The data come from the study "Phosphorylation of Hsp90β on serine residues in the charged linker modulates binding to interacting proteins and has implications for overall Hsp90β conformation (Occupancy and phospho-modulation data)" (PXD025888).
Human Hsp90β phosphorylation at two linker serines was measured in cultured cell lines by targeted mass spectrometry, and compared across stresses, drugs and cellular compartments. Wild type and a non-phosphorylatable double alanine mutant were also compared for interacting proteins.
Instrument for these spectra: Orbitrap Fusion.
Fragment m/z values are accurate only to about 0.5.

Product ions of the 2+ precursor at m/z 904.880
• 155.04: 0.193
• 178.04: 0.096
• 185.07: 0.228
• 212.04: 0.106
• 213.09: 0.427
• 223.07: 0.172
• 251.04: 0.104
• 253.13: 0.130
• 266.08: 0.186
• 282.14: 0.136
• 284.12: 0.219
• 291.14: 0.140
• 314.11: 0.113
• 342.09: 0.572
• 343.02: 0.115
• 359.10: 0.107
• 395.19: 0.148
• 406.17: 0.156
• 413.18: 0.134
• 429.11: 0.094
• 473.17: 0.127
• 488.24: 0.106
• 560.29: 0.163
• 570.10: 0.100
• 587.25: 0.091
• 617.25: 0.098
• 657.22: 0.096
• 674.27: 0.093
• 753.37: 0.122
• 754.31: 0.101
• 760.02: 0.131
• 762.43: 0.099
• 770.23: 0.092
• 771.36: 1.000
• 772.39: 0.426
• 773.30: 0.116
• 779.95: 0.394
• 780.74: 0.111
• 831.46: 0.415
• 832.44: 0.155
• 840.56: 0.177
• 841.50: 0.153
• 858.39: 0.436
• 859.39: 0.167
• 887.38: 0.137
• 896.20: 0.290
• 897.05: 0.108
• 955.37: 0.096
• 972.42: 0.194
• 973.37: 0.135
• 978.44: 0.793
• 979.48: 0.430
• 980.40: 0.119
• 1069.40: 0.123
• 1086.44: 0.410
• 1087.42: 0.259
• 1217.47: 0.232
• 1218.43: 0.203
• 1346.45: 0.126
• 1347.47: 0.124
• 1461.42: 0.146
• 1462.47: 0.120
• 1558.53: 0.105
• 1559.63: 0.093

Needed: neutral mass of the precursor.
The neutral mass is 1807.745 Da, from (m/z − 1.00728) × 2.

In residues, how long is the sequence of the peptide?
Residues: 15.

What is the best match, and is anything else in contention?
- YSPDEMNNSPNFEEK[Label:13C(6)15N(2)], 0.99

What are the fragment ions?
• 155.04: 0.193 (y1)
• 178.04: 0.096 (?)
• 185.07: 0.228 (?)
• 212.04: 0.106 (?)
• 213.09: 0.427 (?)
• 223.07: 0.172 (a2)
• 251.04: 0.104 (b2)
• 253.13: 0.130 (?)
• 266.08: 0.186 (y2-18)
• 282.14: 0.136 (?)
• 284.12: 0.219 (y2)
• 291.14: 0.140 (?)
• 314.11: 0.113 (?)
• 342.09: 0.572 (?)
• 343.02: 0.115 (?)
• 359.10: 0.107 (?)
• 395.19: 0.148 (y3-18)
• 406.17: 0.156 (?)
• 413.18: 0.134 (y3)
• 429.11: 0.094 (?)
• 473.17: 0.127 (?)
• 488.24: 0.106 (?)
• 560.29: 0.163 (y4)
• 570.10: 0.100 (?)
• 587.25: 0.091 (?)
• 617.25: 0.098 (?)
• 657.22: 0.096 (y5-17)
• 674.27: 0.093 (y5)
• 753.37: 0.122 (y6-18)
• 754.31: 0.101 (?)
• 760.02: 0.131 (?)
• 762.43: 0.099 (?)
• 770.23: 0.092 (?)
• 771.36: 1.000 (y6)
• 772.39: 0.426 (y6 isotope)
• 773.30: 0.116 (?)
• 779.95: 0.394 (y13^2)
• 780.74: 0.111 (?)
• 831.46: 0.415 (?)
• 832.44: 0.155 (?)
• 840.56: 0.177 (?)
• 841.50: 0.153 (?)
• 858.39: 0.436 (y7)
• 859.39: 0.167 (y7 isotope)
• 887.38: 0.137 (?)
• 896.20: 0.290 (?)
• 897.05: 0.108 (?)
• 955.37: 0.096 (y8-17)
• 972.42: 0.194 (y8)
• 973.37: 0.135 (y8 isotope)
• 978.44: 0.793 (?)
• 979.48: 0.430 (?)
• 980.40: 0.119 (?)
• 1069.40: 0.123 (y9-17)
• 1086.44: 0.410 (y9)
• 1087.42: 0.259 (y9 isotope)
• 1217.47: 0.232 (y10)
• 1218.43: 0.203 (y10 isotope)
• 1346.45: 0.126 (y11)
• 1347.47: 0.124 (y11 isotope)
• 1461.42: 0.146 (y12)
• 1462.47: 0.120 (y12 isotope)
• 1558.53: 0.105 (y13)
• 1559.63: 0.093 (y13 isotope)

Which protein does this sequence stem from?
Genetic suppressor element 1 (GSE1, Q14687), residues 849 to 863.

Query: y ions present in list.
y1, y2, y3, y4, y5, y6, y7, y8, y9, y10, y11, y12 and y13.